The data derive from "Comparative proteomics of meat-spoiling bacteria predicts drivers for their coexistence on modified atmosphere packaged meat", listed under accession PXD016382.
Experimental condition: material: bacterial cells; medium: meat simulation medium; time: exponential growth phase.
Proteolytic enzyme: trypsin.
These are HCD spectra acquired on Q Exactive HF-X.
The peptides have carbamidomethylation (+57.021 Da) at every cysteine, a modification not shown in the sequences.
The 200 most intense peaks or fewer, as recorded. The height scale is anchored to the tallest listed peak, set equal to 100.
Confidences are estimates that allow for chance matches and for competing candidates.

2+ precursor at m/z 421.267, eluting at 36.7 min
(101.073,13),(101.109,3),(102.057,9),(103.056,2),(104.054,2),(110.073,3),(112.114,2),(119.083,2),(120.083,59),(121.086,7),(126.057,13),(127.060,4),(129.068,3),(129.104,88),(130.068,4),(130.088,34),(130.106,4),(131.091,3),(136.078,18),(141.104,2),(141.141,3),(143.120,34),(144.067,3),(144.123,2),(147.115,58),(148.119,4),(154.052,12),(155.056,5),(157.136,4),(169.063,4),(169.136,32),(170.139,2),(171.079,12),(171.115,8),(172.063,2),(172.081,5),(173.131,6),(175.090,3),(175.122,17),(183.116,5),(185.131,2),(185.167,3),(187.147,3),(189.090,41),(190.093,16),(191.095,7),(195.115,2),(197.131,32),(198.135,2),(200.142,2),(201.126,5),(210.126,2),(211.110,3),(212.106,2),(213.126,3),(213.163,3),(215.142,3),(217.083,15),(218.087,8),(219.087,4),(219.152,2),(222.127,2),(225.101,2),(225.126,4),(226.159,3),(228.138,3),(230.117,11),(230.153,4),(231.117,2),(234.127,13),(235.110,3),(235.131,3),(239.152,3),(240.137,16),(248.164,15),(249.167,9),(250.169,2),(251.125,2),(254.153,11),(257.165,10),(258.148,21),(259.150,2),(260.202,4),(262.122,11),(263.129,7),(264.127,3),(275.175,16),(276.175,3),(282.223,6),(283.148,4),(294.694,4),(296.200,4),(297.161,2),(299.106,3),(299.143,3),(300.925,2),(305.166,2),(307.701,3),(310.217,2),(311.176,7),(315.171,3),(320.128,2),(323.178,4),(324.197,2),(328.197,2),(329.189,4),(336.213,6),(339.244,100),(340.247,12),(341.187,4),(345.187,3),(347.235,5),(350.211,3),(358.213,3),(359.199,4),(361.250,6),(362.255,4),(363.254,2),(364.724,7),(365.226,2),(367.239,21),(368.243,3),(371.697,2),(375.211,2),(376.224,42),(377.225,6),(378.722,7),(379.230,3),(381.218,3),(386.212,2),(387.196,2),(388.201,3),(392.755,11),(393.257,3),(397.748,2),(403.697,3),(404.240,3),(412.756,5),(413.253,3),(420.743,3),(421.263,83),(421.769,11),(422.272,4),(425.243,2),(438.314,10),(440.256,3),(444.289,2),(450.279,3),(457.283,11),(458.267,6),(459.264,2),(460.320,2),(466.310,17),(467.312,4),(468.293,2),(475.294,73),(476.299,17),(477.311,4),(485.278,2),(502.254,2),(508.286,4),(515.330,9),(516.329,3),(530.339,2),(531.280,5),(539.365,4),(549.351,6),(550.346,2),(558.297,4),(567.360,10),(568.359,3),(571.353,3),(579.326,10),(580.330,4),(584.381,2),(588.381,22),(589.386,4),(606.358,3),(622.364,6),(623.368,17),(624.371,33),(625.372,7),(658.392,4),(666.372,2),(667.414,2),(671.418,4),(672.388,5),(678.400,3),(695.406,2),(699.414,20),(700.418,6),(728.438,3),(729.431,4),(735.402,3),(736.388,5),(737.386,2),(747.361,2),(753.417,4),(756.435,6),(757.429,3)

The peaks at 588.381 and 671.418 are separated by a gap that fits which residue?
Difference 83.037, in line with threonine (T) with dehydration (residue mass 83.037).

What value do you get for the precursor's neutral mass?
840.519 Da, found by subtracting 1.00728 from the m/z and multiplying the difference by 2.

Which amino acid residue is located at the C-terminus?
Lysine [K].

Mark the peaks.
147.115 is y1+ +K; 275.175 is y2+ +Q; 376.224 is y3+ +T; 475.294 is y4+ +V; 588.381 is y5+ +I; 294.694 is y5++; 671.418 is y6+ +T(-18.01); 336.213 is y6++; 392.755 is y7++ +L; 171.115 is b2+ +GL; 254.153 is b3+ +T(-18.01); 367.239 is b4+ +I; 466.310 is b5+ +V; 567.360 is b6+ +T; 129.104 is y1-H2O+; 130.088 is y1-NH3+; 257.165 is y2-H2O+; 258.148 is y2-NH3+; 358.213 is y3-H2O+; 359.199 is y3-NH3+; 457.283 is y4-H2O+; 458.267 is y4-NH3+; 571.353 is y5-NH3+; 549.351 is b6-H2O+; 143.120 is a2+; 226.159 is a3+; 339.244 is a4+; 438.314 is a5+; 539.365 is a6+; 412.756 is precursor-NH3++; 421.263 is precursor++; 296.200 is int. T(-18.01)IV; 310.217 is int. LT(-18.01)I; 311.176 is int. VTQ-H2O; 329.189 is int. VTQ; 101.073 is imm Q; 101.109 is imm K; 130.106 is y1-H2O+ isotope; 131.091 is y1-NH3+ isotope; 144.123 is a2+ isotope; 148.119 is y1+ isotope; 259.150 is y2-NH3+ isotope; 340.247 is a4+ isotope; 368.243 is b4+ isotope; 377.225 is y3+ isotope; 393.257 is y7++ isotope; 413.253 is precursor-NH3++ isotope; 421.769 is precursor++ isotope; 422.272 is precursor++ 2nd isotope; 467.312 is b5+ isotope; 476.299 is y4+ isotope; 568.359 is b6+ isotope; 589.386 is y5+ isotope

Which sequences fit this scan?
GLT(-18.01)IVTQK [90%]

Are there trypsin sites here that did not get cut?
Zero missed sites.

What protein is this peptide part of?
Putative hemin transport system permease protein HrtB (BTBSAS_10223, A0A1D2KZ04, Brochothrix thermosphacta), residues 219 to 226.

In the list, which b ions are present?
b2, b3, b4, b5 and b6.